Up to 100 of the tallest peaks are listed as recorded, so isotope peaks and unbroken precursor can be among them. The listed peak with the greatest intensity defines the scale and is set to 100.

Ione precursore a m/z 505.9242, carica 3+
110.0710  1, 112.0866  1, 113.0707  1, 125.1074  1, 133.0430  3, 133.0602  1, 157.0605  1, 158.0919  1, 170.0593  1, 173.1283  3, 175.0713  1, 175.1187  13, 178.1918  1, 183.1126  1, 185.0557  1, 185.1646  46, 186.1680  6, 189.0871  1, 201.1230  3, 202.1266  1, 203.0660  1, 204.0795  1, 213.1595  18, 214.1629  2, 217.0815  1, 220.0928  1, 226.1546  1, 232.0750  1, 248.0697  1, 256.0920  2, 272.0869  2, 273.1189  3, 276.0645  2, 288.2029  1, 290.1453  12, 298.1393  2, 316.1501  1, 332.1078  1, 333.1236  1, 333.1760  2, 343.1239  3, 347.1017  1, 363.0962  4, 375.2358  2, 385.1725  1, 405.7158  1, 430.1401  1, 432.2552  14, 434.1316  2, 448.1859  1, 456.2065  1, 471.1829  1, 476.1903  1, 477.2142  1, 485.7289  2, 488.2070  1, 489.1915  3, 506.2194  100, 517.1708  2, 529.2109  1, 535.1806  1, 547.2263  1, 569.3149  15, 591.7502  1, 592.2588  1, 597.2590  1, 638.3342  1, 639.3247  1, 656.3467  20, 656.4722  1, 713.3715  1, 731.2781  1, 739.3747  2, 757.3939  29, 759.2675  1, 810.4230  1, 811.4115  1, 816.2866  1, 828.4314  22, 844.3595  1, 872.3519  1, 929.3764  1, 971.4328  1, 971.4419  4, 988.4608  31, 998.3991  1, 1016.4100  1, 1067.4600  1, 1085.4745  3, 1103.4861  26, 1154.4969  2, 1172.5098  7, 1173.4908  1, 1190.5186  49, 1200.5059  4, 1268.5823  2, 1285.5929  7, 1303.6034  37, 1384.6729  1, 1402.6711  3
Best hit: LVLSDC(cam)ATSHGSLR (prob. 99%)
Formula: C62H106N20O22S; Calculated mass: 1514.7511 Da; Cleavages seen: 13 of 13; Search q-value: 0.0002; Neutral mass: 1514.751 Da
Peak identities:
110.0710  imm(H)
112.0866  imm(R-NH3)
133.0430  imm(C(cam))
158.0919  y1-NH3
173.1283  int LS-CO
175.0713  int SD-CO
175.1187  y1
183.1126  int LS-H2O
185.0557  int SD-H2O
185.1646  a2
186.1680  a2 isotope
189.0871  int TS
201.1230  int LS
202.1266  int LS isotope
203.0660  int SD
204.0795  int C(cam)A-CO
213.1595  b2
214.1629  b2 isotope
232.0750  int C(cam)A
248.0697  int DC(cam)-CO
276.0645  int DC(cam)
288.2029  y2
298.1393  int LSD-H2O
316.1501  int LSD
333.1236  int C(cam)AT
347.1017  int DC(cam)A
363.0962  int SDC(cam)
375.2358  y3
405.7158  y8-H2O++
432.2552  y4
434.1316  int SDC(cam)A
485.7289  y9-H2O++
569.3149  y5
638.3342  y6-H2O
639.3247  y6-NH3
656.3467  y6
757.3939  y7
810.4230  y8-H2O
811.4115  y8-NH3
828.4314  y8
971.4328  y9-NH3
988.4608  y9
1085.4745  y10-H2O
1103.4861  y10
1172.5098  y11-H2O
1173.4908  y11-NH3
1190.5186  y11
1285.5929  y12-H2O
1303.6034  y12
1384.6729  y13-H2O
1402.6711  y13

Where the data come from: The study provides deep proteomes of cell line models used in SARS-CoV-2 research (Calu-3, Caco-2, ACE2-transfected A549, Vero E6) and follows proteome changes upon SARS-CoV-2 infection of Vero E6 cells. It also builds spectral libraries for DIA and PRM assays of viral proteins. The sample: material: cells. Enzyme used for proteolysis: trypsin. Instrument of acquisition: Orbitrap Fusion Lumos.